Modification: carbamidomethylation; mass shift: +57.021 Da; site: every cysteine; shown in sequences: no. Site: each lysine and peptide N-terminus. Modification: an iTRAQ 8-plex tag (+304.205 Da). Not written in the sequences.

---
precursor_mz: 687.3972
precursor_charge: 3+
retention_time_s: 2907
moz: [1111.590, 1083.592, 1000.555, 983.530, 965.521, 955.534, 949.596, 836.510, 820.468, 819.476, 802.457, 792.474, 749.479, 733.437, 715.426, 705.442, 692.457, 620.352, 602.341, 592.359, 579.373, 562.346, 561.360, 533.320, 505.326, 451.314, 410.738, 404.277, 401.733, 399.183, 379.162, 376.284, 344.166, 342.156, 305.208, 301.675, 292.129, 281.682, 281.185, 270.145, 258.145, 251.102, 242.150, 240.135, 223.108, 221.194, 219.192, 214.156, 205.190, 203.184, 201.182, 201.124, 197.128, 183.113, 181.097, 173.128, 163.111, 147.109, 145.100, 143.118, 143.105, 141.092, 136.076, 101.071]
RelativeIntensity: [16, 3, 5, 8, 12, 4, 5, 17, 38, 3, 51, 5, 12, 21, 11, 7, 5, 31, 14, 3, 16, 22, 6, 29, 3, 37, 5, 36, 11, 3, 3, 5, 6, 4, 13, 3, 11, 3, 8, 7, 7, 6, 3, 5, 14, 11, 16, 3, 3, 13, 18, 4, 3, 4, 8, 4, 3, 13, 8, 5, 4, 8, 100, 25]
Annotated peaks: 451.314 (y1 +K), 579.373 (y2 +Q), 692.457 (y3 +L), 749.479 (y4 +G), 836.510 (y5 +S), 949.596 (y6 +L), 404.277 (b1 +V), 533.320 (b2 +E), 620.352 (b3 +S), 733.437 (b4 +L), 820.468 (b5 +S), 983.530 (b6 +Y), 1111.590 (b7 +Q), 561.360 (y2-H2O), 562.346 (y2-NH3), 819.476 (y5-NH3), 602.341 (b3-H2O), 715.426 (b4-H2O), 802.457 (b5-H2O), 965.521 (b6-H2O), 376.284 (a1), 505.326 (a2), 592.359 (a3), 705.442 (a4), 792.474 (a5), 955.534 (a6), 1083.592 (a7), 173.128 (int SL-CO), 183.113 (int SL-H2O), 201.124 (int SL), 214.156 (int QL-CO), 223.108 (int SY-CO), 240.135 (int LSG-H2O), 242.150 (int QL), 251.102 (int SY), 258.145 (int LSG), 292.129 (int YQ), 379.162 (int SYQ), 101.071 (imm. Q), 136.076 (imm. Y), 305.208 (intact tag)
Top hit: VESLSYQLSGLQK
Reliability: confident
Mods: only the fixed ones | Theoretical neutral mass: 2059.1775 Da | Cleavages seen: 12 of 12 | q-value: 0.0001

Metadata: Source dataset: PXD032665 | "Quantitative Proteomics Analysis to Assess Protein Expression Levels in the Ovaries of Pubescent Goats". The sample was sourced from Capra hircus. Experimental condition: strain: Anhui white goat; material: ovary; itraq mix: prepubertal and pubertal ovaries. Cleavage enzyme: trypsin. Source instrument: Q Exactive HF.